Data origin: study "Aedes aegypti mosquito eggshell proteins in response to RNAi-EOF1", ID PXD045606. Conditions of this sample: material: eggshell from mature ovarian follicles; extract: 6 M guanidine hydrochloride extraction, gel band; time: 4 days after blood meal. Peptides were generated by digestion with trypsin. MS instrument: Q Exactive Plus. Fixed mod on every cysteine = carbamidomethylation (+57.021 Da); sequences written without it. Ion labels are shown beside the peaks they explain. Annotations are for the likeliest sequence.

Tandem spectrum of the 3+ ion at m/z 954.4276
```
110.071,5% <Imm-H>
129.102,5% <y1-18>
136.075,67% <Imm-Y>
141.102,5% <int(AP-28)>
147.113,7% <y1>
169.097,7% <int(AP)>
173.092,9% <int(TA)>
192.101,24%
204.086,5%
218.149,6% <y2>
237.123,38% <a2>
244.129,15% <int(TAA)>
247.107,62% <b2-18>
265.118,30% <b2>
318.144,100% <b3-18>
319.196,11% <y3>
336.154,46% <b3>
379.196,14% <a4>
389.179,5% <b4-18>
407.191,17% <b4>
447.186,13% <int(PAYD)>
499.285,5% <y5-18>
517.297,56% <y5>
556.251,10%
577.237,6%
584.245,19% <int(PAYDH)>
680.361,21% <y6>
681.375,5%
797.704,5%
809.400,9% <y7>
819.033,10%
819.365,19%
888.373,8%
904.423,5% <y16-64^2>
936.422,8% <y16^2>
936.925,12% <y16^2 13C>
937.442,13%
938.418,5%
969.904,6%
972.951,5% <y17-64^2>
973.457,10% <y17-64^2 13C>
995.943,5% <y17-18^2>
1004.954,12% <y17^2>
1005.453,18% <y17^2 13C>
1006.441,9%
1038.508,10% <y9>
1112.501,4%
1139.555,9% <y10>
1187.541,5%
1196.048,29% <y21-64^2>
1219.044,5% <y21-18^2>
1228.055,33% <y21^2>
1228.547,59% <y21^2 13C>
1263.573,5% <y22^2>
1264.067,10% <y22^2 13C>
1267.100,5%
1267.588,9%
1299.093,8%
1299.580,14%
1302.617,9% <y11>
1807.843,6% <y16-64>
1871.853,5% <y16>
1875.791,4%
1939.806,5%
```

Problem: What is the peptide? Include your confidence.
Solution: YTAAPAYDHPTSHM[Oxidation]YTTQEYPTTAK
Conf.: very strong

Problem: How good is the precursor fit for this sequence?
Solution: The calculated value is m/z 954.4290, and the resulting error is -1.4 ppm.

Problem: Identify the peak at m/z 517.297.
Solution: At m/z 517.297: y5, corresponding to the last 5 residues (PTTAK), charge 1+.

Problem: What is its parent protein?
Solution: Protein yellow (AaeL_AAEL006830, Q174P5), residues 457 to 481; the same sequence is also encoded elsewhere (other genes: 1).

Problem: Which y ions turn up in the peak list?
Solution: y1, y2, y3, y5, y6, y7, y9, y10, y11, y16, y17, y21 and y22.